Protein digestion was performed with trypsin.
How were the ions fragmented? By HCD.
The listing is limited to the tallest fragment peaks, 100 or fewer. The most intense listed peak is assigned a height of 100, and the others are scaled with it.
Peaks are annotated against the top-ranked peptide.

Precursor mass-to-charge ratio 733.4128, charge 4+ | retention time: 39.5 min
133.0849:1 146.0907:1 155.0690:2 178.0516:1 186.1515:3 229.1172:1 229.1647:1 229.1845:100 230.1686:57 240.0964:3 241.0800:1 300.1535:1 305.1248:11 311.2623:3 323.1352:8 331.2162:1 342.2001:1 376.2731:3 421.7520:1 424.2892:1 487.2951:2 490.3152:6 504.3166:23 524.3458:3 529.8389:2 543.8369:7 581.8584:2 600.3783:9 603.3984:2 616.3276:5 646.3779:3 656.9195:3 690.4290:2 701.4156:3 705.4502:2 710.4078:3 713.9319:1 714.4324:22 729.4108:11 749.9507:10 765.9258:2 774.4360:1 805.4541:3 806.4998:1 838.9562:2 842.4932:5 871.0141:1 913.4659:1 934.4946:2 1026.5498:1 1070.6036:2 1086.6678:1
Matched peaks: {"230.17": "tag ion", "300.15": "internal-LDA", "342.20": "internal-ILD", "376.27": "y1", "487.30": "b5^2", "490.32": "y2", "543.84": "b6^2", "600.38": "b7^2", "603.40": "y3", "656.92": "b8^2", "690.43": "y4", "714.43": "b9^2", "749.95": "b10^2", "805.45": "y5", "806.50": "b11^2", "871.01": "b12^2", "934.49": "y6", "1086.67": "b6"}
Best hit: (tmt)-K(tmt)TPMGIILDALEQQEDSINK(tmt)
Reliability: 99%
PTMs: a TMT 6/10/11-plex tag on the N-terminus, a TMT 6/10/11-plex tag on K1 and a TMT 6/10/11-plex tag on K20
Theoretical neutral mass: 2929.6403 Da
Precursor mass error: -6.2 ppm
Residues whose order the peaks leave open: K1-G5